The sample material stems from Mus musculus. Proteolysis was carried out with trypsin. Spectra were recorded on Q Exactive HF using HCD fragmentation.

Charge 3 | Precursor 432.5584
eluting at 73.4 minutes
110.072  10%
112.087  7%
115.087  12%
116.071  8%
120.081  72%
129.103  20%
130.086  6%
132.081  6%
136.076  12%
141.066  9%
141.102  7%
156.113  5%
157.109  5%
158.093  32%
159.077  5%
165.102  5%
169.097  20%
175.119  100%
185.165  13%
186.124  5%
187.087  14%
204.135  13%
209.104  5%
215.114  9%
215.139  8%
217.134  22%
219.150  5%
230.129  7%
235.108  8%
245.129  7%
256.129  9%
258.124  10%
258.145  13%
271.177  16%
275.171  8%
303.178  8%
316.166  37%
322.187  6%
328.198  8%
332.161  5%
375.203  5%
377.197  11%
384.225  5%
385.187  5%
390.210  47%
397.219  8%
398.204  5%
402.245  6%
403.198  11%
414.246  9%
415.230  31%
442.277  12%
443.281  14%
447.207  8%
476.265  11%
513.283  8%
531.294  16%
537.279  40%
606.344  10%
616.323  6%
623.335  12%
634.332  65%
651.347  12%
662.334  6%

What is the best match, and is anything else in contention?
KSPAFMPFSAGR (0.99)

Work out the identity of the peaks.
m/z 112.087: immonium R-NH3
m/z 120.081: immonium F
m/z 141.066: int SA-H2O
m/z 141.102: int PA-CO
m/z 157.109: y1-H2O
m/z 158.093: y1-NH3
m/z 159.077: int SA
m/z 169.097: int PA
m/z 175.119: y1
m/z 215.114: y2-NH3
m/z 217.134: int PF-CO
m/z 235.108: int FS
m/z 245.129: int PF
m/z 256.129: int SPA
m/z 303.178: y3
m/z 316.166: int PAF
m/z 332.161: int PFS
m/z 384.225: b4
m/z 390.210: y4
m/z 403.198: int SPAF
m/z 447.207: int PAFM
m/z 513.283: b5-H2O
m/z 531.294: b5
m/z 537.279: y5
m/z 616.323: y6-H2O
m/z 634.332: y6
m/z 662.334: b6

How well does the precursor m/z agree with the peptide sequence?
Calc. m/z 432.5570, error +3.2 ppm.

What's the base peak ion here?
Peak at m/z 175.119, assigned y1: the last residue (R), charge 1+.

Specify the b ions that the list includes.
b4, b5 and b6.